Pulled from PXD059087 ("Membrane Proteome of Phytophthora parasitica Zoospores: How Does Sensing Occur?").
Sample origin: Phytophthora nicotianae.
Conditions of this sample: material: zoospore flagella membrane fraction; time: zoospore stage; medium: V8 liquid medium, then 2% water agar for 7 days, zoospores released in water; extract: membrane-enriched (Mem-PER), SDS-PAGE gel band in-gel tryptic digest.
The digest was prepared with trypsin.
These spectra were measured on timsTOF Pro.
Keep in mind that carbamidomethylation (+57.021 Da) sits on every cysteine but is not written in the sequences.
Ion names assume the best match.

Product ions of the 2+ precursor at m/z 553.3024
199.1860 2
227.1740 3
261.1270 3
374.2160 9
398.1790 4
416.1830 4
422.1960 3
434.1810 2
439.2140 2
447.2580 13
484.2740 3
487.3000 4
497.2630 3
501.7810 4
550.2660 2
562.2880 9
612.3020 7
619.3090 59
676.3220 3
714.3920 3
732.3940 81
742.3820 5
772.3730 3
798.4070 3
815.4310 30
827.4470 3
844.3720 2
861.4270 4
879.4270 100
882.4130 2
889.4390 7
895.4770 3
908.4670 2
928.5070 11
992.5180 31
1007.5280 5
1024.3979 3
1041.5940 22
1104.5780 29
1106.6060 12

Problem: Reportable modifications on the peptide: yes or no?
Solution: Yes. Mods: oxidation on M3.

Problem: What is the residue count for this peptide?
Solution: 11 residues.

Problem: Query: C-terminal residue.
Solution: Lysine (K).

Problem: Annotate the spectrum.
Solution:
447.2580,y5
562.2880,y6 +D
619.3090,y7 +G
732.3940,y8 +I
879.4270,y9 +M[+15.9949]
992.5180,y10 +L
227.1740,b2 +LL
374.2160,b3 +M[+15.9949]
487.3000,b4 +I
714.3920,y8-H2O
815.4310,y9-CH4SO
861.4270,y9-H2O
261.1270,int(LM[+15.9949])

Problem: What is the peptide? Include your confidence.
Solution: LLM[+15.9949]IGDSGVGK [very high, 99%]

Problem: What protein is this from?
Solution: Ras-related protein Rab-1 (AM587_10017679, W2GLB2), residues 14 to 24.

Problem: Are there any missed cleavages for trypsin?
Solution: None.

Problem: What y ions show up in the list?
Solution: y5, y6, y7, y8, y9 and y10.

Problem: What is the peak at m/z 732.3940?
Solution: The m/z 732.3940 peak is y8, meaning the last 8 residues (IGDSGVGK), charge 1+.